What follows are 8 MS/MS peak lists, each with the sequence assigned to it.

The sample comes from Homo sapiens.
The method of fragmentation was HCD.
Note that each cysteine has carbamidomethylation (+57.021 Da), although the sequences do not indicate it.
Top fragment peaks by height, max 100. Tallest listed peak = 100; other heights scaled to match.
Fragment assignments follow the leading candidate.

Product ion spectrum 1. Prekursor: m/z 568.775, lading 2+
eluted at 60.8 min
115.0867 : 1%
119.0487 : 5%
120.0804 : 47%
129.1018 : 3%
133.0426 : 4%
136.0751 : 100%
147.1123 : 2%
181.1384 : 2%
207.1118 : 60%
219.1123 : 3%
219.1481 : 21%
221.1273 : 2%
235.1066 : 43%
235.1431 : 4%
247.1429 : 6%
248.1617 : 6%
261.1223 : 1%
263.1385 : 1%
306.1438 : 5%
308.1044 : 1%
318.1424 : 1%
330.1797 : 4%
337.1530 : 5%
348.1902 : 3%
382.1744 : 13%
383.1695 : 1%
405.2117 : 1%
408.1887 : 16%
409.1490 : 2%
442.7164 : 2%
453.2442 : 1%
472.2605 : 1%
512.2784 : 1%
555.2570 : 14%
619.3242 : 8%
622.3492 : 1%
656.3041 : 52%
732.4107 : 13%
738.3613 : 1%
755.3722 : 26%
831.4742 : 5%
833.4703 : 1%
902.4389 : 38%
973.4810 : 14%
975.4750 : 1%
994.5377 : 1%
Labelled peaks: imm F at 120.0804; y1-H2O at 129.1018; imm C(cam) at 133.0426; imm Y at 136.0751; y1 at 147.1123; a2 at 207.1118; internal-AF at 219.1123; internal-FV-CO at 219.1481; b2 at 235.1066; internal-FV at 247.1429; y2 at 248.1617; internal-FC at 308.1044; internal-FVT-H2O at 330.1797; internal-FVT at 348.1902; b3 at 382.1744; y3 at 408.1887; internal-TFC at 409.1490; y7-H2O++ at 442.7164; y4 at 555.2570; y5 at 656.3041; y6 at 755.3722; y7 at 902.4389; y8 at 973.4810
Putative IDs:
* YAFVTFCTK, firm
Modified residues: only the fixed ones; Chemical formula: C54H77N11O14S; Calculated mass: 1135.5372 Da; Measured neutral mass: 1135.535 Da

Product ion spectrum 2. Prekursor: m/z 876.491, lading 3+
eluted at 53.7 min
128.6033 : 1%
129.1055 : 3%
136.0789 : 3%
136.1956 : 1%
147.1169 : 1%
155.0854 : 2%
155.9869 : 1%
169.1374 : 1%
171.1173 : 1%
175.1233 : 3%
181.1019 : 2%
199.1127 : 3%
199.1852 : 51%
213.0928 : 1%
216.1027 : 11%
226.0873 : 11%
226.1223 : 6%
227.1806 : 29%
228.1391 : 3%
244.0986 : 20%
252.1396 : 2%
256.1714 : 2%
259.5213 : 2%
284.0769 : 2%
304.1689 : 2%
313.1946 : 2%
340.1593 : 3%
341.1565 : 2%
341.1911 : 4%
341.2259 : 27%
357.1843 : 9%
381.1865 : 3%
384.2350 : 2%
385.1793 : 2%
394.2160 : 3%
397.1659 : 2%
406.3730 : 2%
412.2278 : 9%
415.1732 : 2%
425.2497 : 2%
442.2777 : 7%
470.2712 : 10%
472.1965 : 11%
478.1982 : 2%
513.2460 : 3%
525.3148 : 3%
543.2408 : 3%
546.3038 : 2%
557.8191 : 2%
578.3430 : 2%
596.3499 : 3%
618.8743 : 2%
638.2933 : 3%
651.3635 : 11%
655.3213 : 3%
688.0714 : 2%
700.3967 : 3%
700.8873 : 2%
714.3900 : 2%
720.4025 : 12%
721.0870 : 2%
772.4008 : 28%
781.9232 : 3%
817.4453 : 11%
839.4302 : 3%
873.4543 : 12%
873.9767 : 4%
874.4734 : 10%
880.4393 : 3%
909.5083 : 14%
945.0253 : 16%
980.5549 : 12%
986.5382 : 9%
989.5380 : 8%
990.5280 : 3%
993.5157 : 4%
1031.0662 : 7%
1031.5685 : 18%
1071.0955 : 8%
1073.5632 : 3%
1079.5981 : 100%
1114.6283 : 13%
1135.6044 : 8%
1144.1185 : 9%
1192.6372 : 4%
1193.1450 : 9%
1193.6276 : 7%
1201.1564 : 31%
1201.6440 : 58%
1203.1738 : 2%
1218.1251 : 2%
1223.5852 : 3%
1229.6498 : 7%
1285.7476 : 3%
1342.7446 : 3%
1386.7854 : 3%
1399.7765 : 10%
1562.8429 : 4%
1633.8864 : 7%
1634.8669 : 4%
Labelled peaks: internal-AER at 357.1843; y13++ at 700.3967; y14++ at 781.9232; y15++ at 817.4453; y16++ at 873.9767; y17++ at 909.5083; y18++ at 945.0253; y19++ at 980.5549; b20-NH3++ at 990.5280; y20++ at 1031.0662; y21-NH3++ at 1071.0955; y21++ at 1079.5981; y22-NH3++ at 1135.6044; y22++ at 1144.1185; y23-NH3++ at 1192.6372; y23-NH3++ isotope at 1193.1450; y23++ at 1201.1564; y12 at 1342.7446; y13 at 1399.7765; y14 at 1562.8429; y15 at 1633.8864
Putative IDs:
* IINEPTAAAIAYGLDKKVGAERN[+0.9840]VL, firm
Modified residues: deamidation on N23; Chemical formula: C117H195N31O37; Calculated mass: 2626.4330 Da; Measured neutral mass: 2626.451 Da

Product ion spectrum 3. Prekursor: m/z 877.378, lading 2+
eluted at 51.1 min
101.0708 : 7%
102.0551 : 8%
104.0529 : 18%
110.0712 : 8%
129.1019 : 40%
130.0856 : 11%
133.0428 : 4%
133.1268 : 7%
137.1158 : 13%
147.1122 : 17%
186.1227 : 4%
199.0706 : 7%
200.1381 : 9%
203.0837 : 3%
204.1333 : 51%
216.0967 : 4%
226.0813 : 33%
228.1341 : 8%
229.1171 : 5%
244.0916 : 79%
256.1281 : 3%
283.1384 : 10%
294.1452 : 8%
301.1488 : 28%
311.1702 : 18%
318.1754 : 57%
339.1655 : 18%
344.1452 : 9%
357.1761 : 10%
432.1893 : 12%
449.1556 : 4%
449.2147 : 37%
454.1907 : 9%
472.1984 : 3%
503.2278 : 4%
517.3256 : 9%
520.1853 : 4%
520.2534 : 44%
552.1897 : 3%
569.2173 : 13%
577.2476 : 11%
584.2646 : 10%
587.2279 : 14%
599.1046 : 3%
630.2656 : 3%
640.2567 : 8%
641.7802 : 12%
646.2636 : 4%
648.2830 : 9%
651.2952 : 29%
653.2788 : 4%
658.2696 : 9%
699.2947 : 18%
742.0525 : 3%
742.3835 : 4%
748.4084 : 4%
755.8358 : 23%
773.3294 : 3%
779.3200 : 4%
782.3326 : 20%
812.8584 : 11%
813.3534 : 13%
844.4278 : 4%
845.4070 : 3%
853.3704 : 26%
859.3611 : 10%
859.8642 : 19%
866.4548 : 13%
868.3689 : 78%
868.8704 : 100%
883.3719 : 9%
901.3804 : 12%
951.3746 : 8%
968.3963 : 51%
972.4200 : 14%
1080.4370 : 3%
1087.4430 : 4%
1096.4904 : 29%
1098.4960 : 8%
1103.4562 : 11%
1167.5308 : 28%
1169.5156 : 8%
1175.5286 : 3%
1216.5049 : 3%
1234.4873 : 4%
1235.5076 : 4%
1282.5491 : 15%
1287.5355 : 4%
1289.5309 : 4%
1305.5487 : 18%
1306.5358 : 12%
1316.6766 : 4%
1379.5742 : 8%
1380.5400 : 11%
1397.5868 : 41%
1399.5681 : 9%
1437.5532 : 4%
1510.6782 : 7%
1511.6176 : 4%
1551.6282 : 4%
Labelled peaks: a1 at 102.0551; imm M at 104.0529; y1-H2O at 129.1019; y1-NH3 at 130.0856; y1 at 147.1122; y2-H2O at 186.1227; internal-AK at 200.1381; internal-AM at 203.0837; y2 at 204.1333; a2 at 216.0967; b2-H2O at 226.0813; internal-NI at 228.1341; internal-ID at 229.1171; b2 at 244.0916; y3-NH3 at 301.1488; y3 at 318.1754; b3-H2O at 339.1655; internal-IDD at 344.1452; b3 at 357.1761; y4-NH3 at 432.1893; y4 at 449.2147; b4-H2O at 454.1907; b4 at 472.1984; y5-NH3 at 503.2278; y5 at 520.2534; b5-H2O at 569.2173; y11++ at 584.2646; b5 at 587.2279; b6-H2O at 640.2567; y12++ at 641.7802; y6 at 651.2952; b12++ at 653.2788; b6 at 658.2696; y13++ at 699.2947; y14++ at 755.8358; y7 at 782.3326; y15++ at 812.8584; y15++ isotope at 813.3534; y8 at 853.3704; precursor-H2O++ at 868.3689; precursor-NH3++ at 868.8704; b8-H2O at 883.3719; b8 at 901.3804; y9-NH3 at 951.3746; y9 at 968.3963; b9 at 972.4200; y10 at 1096.4904; b10 at 1103.4562; y11 at 1167.5308; b11-H2O at 1216.5049; b11 at 1234.4873; y12 at 1282.5491; b12-H2O at 1287.5355; b12 at 1305.5487; y13-H2O at 1379.5742; y13-NH3 at 1380.5400; y13 at 1397.5868; y14 at 1510.6782
Putative IDs:
* ENIDDAKDAMMAMNGK, firm
Modified residues: none; Chemical formula: C69H116N20O27S3; Calculated mass: 1752.7481 Da; Measured neutral mass: 1752.741 Da

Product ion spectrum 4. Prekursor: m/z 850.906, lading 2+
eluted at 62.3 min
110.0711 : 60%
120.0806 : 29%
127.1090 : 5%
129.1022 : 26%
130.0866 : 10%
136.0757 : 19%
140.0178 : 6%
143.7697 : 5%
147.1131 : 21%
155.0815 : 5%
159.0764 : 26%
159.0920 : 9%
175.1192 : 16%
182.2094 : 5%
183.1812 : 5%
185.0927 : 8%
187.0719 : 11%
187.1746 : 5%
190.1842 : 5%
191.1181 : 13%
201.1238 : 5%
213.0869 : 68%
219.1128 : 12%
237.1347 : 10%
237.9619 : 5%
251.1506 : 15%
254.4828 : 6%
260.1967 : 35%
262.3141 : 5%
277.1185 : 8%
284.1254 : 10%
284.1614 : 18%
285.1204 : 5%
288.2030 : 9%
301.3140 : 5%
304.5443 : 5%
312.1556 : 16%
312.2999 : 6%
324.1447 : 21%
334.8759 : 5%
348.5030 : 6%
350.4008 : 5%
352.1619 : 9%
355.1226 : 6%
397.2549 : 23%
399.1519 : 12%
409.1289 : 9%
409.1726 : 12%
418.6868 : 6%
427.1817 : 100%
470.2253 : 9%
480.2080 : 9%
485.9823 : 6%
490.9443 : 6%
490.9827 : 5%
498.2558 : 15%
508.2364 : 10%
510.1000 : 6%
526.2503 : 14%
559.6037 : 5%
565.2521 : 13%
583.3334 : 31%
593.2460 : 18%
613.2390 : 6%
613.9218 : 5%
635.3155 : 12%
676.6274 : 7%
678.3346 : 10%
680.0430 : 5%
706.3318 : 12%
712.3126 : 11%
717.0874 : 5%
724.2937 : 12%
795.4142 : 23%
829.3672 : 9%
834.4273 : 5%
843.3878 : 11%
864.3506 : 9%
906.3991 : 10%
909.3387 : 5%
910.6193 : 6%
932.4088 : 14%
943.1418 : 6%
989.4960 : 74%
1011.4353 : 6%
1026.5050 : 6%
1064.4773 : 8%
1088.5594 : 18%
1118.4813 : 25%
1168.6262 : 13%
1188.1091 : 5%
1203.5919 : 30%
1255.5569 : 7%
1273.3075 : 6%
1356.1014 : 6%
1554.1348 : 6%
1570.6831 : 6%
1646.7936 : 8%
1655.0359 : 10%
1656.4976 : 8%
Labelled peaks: imm H at 110.0711; y1-H2O at 129.1022; y1-NH3 at 130.0866; y1 at 147.1131; a2 at 159.0764; imm W at 159.0920; b2 at 187.0719; y2 at 260.1967; b3 at 284.1254; internal-PDV at 312.1556; internal-DVH at 352.1619; y3 at 397.2549; b4 at 399.1519; internal-PDVD at 427.1817; b5-H2O at 480.2080; internal-PDVDV at 526.2503; y4 at 583.3334; b6 at 613.2390; b7 at 712.3126; y6 at 795.4142; y7-H2O at 834.4273; b9 at 906.3991; y8 at 989.4960; y9 at 1088.5594; b11 at 1118.4813; y10 at 1203.5919
Putative IDs:
* N[+0.9840]APDVDVHGPDWHLK, firm
Modified residues: deamidation on N1; Chemical formula: C76H109N21O24; Calculated mass: 1699.7954 Da; Measured neutral mass: 1699.797 Da

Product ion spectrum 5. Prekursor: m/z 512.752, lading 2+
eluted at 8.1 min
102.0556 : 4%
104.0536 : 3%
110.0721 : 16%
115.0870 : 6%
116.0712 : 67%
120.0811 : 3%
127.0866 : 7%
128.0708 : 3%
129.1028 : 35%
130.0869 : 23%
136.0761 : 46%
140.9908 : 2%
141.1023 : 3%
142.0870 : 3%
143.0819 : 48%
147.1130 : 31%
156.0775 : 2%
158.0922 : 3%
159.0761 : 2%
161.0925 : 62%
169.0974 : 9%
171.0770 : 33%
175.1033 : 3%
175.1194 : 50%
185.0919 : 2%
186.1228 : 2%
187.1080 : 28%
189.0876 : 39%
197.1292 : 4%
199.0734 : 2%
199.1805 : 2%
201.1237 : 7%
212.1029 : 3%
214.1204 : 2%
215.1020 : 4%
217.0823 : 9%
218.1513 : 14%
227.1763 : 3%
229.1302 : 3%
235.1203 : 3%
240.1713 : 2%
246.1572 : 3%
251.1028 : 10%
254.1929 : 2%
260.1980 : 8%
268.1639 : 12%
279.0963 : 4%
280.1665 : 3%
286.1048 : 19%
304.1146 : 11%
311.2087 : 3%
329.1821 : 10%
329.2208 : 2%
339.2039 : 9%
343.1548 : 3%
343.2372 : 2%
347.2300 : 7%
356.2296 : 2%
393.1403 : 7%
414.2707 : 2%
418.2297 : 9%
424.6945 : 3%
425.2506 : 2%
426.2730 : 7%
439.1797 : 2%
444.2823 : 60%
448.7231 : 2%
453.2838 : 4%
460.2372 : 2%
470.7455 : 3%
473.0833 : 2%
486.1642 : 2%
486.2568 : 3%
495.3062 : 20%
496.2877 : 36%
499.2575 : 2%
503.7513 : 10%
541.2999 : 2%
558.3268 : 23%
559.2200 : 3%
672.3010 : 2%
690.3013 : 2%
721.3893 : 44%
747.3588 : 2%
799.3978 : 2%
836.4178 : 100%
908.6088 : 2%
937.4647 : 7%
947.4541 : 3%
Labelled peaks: y1-H2O at 129.1028; y1-NH3 at 130.0869; imm Y at 136.0761; y1 at 147.1130; a2 at 161.0925; b2-H2O at 171.0770; internal-PS at 185.0919; b2 at 189.0876; internal-TN[+0.9840]-H2O at 199.0734; internal-SL at 201.1237; internal-NP at 212.1029; internal-TN[+0.9840] at 217.0823; internal-N[+0.9840]Y-CO at 251.1028; y2 at 260.1980; internal-N[+0.9840]Y at 279.0963; b3-H2O at 286.1048; b3 at 304.1146; y3-H2O at 329.2208; y3 at 347.2300; internal-N[+0.9840]YN at 393.1403; y4-H2O at 426.2730; y4 at 444.2823; precursor-H2O++ at 503.7513; y5-NH3 at 541.2999; y5 at 558.3268; y6 at 721.3893; y7 at 836.4178; y8 at 937.4647
Putative IDs:
* STN[+0.9840]YNPSLK, firm
Modified residues: deamidation on N3; Chemical formula: C44H69N11O17; Calculated mass: 1023.4873 Da; Measured neutral mass: 1023.489 Da

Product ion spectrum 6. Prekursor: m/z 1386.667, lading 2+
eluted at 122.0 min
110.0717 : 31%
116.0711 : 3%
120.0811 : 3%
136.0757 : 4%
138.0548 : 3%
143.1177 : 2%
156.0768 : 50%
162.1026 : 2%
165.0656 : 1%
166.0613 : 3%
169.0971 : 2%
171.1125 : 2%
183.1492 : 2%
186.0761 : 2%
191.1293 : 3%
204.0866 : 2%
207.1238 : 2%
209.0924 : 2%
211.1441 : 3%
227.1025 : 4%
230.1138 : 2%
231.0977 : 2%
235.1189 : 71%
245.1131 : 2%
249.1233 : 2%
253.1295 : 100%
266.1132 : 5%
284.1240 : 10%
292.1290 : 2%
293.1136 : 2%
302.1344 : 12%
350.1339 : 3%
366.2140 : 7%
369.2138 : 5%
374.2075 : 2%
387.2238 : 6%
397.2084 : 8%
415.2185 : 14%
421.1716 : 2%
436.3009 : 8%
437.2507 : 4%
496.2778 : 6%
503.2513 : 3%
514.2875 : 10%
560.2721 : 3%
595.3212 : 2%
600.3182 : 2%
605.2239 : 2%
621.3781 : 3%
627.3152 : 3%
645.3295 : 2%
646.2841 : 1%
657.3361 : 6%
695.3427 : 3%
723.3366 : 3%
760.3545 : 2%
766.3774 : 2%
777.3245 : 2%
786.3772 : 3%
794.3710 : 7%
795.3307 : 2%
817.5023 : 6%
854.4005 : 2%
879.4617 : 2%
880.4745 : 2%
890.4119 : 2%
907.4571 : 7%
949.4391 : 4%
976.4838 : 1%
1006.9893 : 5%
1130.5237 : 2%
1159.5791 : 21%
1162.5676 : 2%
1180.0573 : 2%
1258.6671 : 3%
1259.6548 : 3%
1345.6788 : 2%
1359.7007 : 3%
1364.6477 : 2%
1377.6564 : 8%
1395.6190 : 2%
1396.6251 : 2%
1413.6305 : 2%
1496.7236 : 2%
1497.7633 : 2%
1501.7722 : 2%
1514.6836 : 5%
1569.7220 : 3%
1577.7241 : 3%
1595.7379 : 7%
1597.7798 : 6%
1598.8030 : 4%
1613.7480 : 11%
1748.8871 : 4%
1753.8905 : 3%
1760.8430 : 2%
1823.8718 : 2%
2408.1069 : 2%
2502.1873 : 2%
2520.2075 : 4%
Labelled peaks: imm H at 110.0717; a1 at 116.0711; imm Y at 136.0757; internal-GI-CO at 143.1177; y1 at 156.0768; internal-GI at 171.1125; internal-PI-CO at 183.1492; internal-PI at 211.1441; b2-H2O at 227.1025; y2-H2O at 235.1189; b2 at 245.1131; y2 at 253.1295; b3-H2O at 284.1240; internal-GYA at 292.1290; internal-YE at 293.1136; b3 at 302.1344; internal-YEG at 350.1339; y3 at 366.2140; internal-PIY at 374.2075; a4 at 387.2238; b4-H2O at 397.2084; b4 at 415.2185; internal-EGYA at 421.1716; y4 at 437.2507; b5-H2O at 496.2778; internal-PIYE at 503.2513; b5 at 514.2875; internal-PIYEG at 560.2721; y5 at 600.3182; b6-H2O at 627.3152; b6 at 645.3295; y6 at 657.3361; internal-PIYEGY at 723.3366; b7 at 760.3545; y7 at 786.3772; y8 at 949.4391; y19++ at 1006.9893; y10 at 1159.5791; y12 at 1359.7007; precursor-H2O++ at 1377.6564; b14-H2O at 1395.6190; b14-H2O isotope at 1396.6251; b14 at 1413.6305; b15 at 1514.6836; b16-H2O at 1595.7379; b16 at 1613.7480; y16 at 1753.8905; b18 at 1823.8718; b24-H2O at 2502.1873; b24 at 2520.2075
Putative IDs:
* [+42.0106]-TTGIVMDSGDGVTHTVPIYEGYALPH, firm
Modified residues: acetylation on the N-terminus; Chemical formula: C123H186N30O41S; Calculated mass: 2771.3112 Da; Measured neutral mass: 2771.319 Da

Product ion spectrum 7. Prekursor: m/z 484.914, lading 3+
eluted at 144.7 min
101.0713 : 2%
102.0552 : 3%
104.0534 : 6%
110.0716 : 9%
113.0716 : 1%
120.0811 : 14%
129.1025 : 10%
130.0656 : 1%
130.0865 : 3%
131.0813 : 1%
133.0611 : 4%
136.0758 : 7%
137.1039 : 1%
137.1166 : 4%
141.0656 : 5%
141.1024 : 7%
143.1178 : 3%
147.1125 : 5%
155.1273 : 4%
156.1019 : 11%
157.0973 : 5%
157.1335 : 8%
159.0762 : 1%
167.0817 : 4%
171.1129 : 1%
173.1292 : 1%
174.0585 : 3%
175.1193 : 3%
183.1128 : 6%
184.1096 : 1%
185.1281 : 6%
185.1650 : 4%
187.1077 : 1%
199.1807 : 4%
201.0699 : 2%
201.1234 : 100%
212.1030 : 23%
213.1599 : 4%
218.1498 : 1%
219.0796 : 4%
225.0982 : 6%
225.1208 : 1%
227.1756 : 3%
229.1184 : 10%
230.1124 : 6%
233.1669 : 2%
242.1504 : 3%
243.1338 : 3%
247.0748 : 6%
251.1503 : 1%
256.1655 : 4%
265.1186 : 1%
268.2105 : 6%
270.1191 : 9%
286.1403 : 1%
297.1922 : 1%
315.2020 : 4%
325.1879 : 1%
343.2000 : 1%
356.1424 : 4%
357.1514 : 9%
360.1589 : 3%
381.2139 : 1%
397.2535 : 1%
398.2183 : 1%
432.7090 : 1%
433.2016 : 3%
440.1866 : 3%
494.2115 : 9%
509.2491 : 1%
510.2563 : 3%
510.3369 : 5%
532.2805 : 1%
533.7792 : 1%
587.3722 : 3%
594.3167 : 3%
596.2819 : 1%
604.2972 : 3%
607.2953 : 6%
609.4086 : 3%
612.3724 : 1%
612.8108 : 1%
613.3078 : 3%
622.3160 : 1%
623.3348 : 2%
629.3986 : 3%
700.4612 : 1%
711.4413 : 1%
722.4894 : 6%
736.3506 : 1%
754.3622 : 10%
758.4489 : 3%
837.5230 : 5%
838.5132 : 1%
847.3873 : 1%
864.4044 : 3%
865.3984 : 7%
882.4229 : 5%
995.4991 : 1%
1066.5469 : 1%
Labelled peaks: imm Q at 101.0713; imm H at 110.0716; imm F at 120.0811; internal-GT-CO at 131.0813; y1 at 133.0611; internal-GT-H2O at 141.0656; internal-IG-CO at 143.1178; internal-AI-CO at 157.1335; internal-GT at 159.0762; internal-IG at 171.1129; internal-AI at 185.1281; a2 at 201.1234; internal-GTA-H2O at 212.1030; internal-HS at 225.0982; b2 at 229.1184; internal-GTA at 230.1124; internal-IQ at 242.1504; internal-LH at 251.1503; y2 at 270.1191; b3 at 286.1403; internal-IGTA at 343.2000; y3 at 357.1514; internal-FLH at 398.2183; y7-H2O++ at 432.7090; y7-NH3++ at 433.2016; y4 at 494.2115; y9++ at 533.7792; y11-NH3++ at 604.2972; y5 at 607.2953; y11++ at 612.8108; y6-H2O at 736.3506; y6 at 754.3622; y7-H2O at 864.4044; y7-NH3 at 865.3984; y7 at 882.4229; y8 at 995.4991; y9 at 1066.5469
Putative IDs:
* DIGTAIQFLHSHN, firm
Modified residues: none; Chemical formula: C64H97N19O20; Calculated mass: 1451.7157 Da; Measured neutral mass: 1451.720 Da

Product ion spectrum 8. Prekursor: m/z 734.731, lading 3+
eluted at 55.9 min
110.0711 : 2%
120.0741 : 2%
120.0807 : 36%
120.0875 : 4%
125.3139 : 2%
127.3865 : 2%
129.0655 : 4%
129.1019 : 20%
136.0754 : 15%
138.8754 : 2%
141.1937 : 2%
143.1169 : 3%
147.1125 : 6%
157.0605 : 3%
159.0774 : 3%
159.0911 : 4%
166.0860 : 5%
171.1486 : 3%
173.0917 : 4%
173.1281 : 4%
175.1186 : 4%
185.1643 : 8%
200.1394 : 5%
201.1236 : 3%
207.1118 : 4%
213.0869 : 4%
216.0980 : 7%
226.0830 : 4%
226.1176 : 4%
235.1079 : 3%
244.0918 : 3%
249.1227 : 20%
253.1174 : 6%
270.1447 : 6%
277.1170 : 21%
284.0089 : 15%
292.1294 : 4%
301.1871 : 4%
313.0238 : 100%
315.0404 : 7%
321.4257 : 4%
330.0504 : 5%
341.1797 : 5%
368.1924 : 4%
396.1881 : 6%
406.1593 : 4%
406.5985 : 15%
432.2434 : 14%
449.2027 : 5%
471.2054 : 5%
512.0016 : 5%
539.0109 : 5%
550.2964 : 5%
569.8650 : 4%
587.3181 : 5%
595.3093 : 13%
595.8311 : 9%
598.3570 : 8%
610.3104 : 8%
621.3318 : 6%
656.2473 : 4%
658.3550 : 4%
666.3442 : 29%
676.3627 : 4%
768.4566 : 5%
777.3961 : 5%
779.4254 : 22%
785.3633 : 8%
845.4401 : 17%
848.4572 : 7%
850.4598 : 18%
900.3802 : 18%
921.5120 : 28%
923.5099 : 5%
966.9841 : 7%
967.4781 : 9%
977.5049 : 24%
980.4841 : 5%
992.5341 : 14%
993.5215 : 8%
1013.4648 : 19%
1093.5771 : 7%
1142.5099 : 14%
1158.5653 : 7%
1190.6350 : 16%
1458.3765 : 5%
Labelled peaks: a1 at 129.0655; y1-H2O at 129.1019; imm Y at 136.0754; y1 at 147.1125; b1 at 157.0605; internal-PTA at 270.1447; internal-AYG at 292.1294; internal-PTAA at 341.1797; y4 at 432.2434; internal-YGLD at 449.2027; y12-NH3++ at 587.3181; y5 at 595.3093; y12++ at 595.8311; y6 at 666.3442; y7 at 779.4254; y8 at 850.4598; y9 at 921.5120; y10 at 992.5341; y11 at 1093.5771; y12 at 1190.6350
Putative IDs:
* [+42.0106]-NVMRIINEPTAAAIAYGLDK, good
Modified residues: acetylation on the N-terminus; Chemical formula: C97H160N26O30S; Calculated mass: 2201.1514 Da; Measured neutral mass: 2201.171 Da